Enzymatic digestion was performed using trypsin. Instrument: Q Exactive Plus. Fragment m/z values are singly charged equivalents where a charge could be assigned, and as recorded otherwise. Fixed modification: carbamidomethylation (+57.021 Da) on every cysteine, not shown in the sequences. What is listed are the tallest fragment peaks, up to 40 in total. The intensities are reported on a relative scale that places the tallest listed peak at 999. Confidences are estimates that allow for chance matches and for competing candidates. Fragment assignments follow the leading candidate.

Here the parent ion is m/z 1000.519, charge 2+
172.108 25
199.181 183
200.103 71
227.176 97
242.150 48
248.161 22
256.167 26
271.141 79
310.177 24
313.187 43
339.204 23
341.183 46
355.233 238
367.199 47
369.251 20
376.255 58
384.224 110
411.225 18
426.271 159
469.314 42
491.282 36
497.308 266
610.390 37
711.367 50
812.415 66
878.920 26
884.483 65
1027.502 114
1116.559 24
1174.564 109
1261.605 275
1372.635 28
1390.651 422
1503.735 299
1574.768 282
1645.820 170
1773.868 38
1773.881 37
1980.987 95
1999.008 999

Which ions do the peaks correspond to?
1390.651 is y(12), 1503.735 is y(13), 1574.768 is y(14), 1261.605 is y(11), 497.308 is b(5), 355.233 is b(3), 199.181 is a(2), 1645.820 is y(15), 426.271 is b(4), 1027.502 is y(9), 384.224 is int IQAA, 1174.564 is y(10), 227.176 is b(2), 271.141 is int QAA, 200.103 is int QA, 812.415 is y(7), 376.255 is y(3), 711.367 is y(6), 242.150 is int IQ, 313.187 is int IQA, 469.314 is a(5), 1773.868 is y(16), 610.390 is b(6), 491.282 is y(4), 1372.635 is y(12)-H2O, 256.167 is int AAI, 878.920 is y(16)-NH3++, 172.108 is int QA-CO, 248.161 is y(2)

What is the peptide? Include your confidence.
IIQAAIESFSQTGYDKTK (confidence 99%)